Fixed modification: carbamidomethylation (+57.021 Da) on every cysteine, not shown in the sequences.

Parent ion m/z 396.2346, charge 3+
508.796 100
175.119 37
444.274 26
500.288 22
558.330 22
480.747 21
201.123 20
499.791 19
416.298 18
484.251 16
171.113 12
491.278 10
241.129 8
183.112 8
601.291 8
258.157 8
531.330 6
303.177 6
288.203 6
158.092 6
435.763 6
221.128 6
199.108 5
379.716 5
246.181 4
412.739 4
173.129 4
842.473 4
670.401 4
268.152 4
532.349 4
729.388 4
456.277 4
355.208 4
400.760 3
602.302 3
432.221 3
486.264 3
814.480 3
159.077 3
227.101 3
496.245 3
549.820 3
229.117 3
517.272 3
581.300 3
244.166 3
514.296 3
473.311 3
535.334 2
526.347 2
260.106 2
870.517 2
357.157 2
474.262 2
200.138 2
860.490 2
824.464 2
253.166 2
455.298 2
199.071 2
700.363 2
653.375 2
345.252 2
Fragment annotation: 175.119: y1+ | 288.203: y2+ | 416.298: y3+ | 531.330: y4+ | 400.760: y6++ | 444.274: y7++ | 508.796: y8++ | 558.330: y9++ | 171.113: b2+ | 158.092: y1-NH3+ | 200.138: y3-NH3++ | 514.296: y4-NH3+ | 670.401: y5-NH3+ | 870.517: y7-NH3+ | 435.763: y7-NH3++ | 499.791: y8-H2O++ | 500.288: y8-NH3++ | 549.820: y9-NH3++ | 173.129: internal-SI-CO | 183.112: internal-SI-H2O | 201.123: internal-SI | 229.117: internal-VE | 486.264: internal-ESIR
Putative peptide: AVESIRDKLR
Probability correct: 0.99
Mods: none | Mass error: -0.8 ppm | Share of listed intensity explained: 65% | Taxon: Ruegeria pomeroyi | Observed mass: 1185.682 Da
Apparently also in the isolation window: TRPEPMQVVK, charge 3, m/z 395.55; its peaks: 246.181: y2+ | 258.157: b2+ | 345.252: y3+ | 355.208: b3+ | 473.311: y4+ | 484.251: b4+ | 581.300: b5+

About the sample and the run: Organisms in this study: Alteromonas macleodii and Ruegeria pomeroyi DSS-3. Enzyme: trypsin. Tandem mass spectra were obtained on Orbitrap Fusion.